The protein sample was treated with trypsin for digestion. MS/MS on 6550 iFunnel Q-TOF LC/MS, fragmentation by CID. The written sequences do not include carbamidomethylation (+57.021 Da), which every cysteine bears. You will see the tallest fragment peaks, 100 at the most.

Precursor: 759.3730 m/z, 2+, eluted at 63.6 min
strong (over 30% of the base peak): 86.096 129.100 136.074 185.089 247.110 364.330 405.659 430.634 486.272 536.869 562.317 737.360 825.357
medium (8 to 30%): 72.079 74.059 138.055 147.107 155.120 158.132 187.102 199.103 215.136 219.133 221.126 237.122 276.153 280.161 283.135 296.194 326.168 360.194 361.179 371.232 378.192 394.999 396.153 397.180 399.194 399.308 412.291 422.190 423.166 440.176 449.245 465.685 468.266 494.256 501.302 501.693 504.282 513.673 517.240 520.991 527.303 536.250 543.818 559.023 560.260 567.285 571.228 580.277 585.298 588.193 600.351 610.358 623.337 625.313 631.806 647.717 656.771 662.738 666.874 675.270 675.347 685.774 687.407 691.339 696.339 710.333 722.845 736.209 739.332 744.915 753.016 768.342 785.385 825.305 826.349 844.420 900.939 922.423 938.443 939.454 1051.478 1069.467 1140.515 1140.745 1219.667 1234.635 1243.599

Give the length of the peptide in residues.
Residue count: 13.

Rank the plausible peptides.
1. YTIAMLGYAEEEK | 0.90

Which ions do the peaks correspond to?
| m/z | ion |
|---|---|
| 74.059 | Imm-T |
| 86.096 | Imm-L/I |
| 129.100 | y1-H2O+ |
| 136.074 | Imm-Y |
| 237.122 | a2+ |
| 247.110 | b2-H2O+ |
| 276.153 | y2+ |
| 360.194 | b3-H2O+ |
| 580.277 | b5+ |
| 675.347 | b6-H2O+ |
| 768.342 | y6+ |
| 825.357 | y7+ |
| 938.443 | y8+ |
| 1051.478 | y9-H2O+ |
| 1069.467 | y9+ |
| 1140.515 | y10+ |

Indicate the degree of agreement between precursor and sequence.
By calculation the m/z is 759.3632, which means an error of +12.8 ppm.

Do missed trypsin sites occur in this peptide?
Zero.

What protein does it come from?
Lactoylglutathione lyase (L484_018049, W9R364, Morus notabilis), residues 193 to 205.

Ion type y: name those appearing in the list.
y2, y6, y7, y8, y9 and y10.